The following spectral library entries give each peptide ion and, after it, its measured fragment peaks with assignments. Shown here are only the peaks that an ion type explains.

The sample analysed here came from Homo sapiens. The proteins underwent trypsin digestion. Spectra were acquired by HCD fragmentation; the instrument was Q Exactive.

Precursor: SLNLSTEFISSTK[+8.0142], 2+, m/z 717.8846
    120.081 = 12 (Imm-F)
    155.127 = 10 (y1)
    173.129 = 100 (a2)
    183.113 = 7 (b2-H2O)
    200.140 = 40 (int. LN-CO)
    201.124 = 54 (b2)
    228.135 = 22 (int. LN)
    256.175 = 8 (y2)
    287.173 = 5 (a3)
    297.156 = 8 (b3-H2O)
    315.167 = 56 (b3)
    343.208 = 9 (y3)
    378.167 = 5 (int. TEF)
    428.251 = 6 (b4)
    430.242 = 30 (y4)
    465.198 = 7 (int. STEF)
    543.329 = 12 (y5)
    690.394 = 17 (y6)
    819.439 = 14 (y7)
    920.487 = 30 (y8)
    1007.518 = 80 (y9)
    1120.594 = 18 (y10)
    1234.638 = 24 (y11)
Match probability: 99%

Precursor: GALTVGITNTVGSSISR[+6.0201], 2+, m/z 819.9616
    173.128 = 12 (int. TV-CO)
    183.112 = 8 (int. TV-H2O)
    197.129 = 9 (int. LT-H2O)
    201.123 = 11 (int. TV)
    215.140 = 12 (int. LT)
    242.151 = 19 (b3)
    268.169 = 9 (y2)
    325.187 = 39 (b4-H2O)
    343.196 = 27 (b4)
    424.256 = 27 (b5-H2O)
    481.275 = 19 (b6-H2O)
    594.361 = 13 (b7-H2O)
    612.342 = 20 (y6)
    711.408 = 17 (y7)
    812.461 = 9 (y8)
    926.488 = 30 (y9)
    1027.551 = 83 (y10)
    1140.616 = 27 (y11)
    1180.612 = 13 (y12-NH3)
    1197.654 = 100 (y12)
    1296.699 = 32 (y13)
    1397.762 = 10 (y14)
Match probability: 99%